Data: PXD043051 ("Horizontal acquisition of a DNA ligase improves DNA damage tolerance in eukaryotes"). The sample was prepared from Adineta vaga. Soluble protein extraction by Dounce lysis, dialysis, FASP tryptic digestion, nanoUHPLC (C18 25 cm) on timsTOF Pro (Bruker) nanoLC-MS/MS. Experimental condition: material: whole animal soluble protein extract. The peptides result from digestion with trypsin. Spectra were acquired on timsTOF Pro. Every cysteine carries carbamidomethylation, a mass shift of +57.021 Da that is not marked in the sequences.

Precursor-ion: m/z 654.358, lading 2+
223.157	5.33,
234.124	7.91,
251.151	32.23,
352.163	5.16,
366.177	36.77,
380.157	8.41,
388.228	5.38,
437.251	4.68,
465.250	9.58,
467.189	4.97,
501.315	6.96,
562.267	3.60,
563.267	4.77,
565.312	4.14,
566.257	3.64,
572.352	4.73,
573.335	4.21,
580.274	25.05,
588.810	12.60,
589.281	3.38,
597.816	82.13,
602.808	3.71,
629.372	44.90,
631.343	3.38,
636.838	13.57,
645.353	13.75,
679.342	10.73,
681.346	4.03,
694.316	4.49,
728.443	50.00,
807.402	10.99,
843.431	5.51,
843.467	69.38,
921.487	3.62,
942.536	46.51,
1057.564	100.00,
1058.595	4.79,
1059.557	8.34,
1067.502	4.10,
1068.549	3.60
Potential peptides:
  LHDVDVGAIVNR, probability 99%
Modified residues: none; Matched intensity: 86%; Cleavages seen: 9 of 11; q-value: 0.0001; Measured neutral mass: 1306.701 Da
Fragment ions: {"1057.564": "y(10)", "597.816": "y(11) 2+", "843.467": "y(8)", "728.443": "y(7)", "942.536": "y(9)", "629.372": "y(6)", "366.177": "b(3)", "251.151": "b(2)", "580.274": "b(5)", "645.353": "prec-H2O 2+", "588.810": "y(11)-H2O 2+", "807.402": "b(8)", "679.342": "b(6)", "465.250": "b(4)", "501.315": "y(4)", "388.228": "y(3)", "223.157": "a(2)", "352.163": "internal HDV", "467.189": "internal HDVD", "572.352": "y(5)", "437.251": "a(4)", "562.267": "b(5)-H2O"}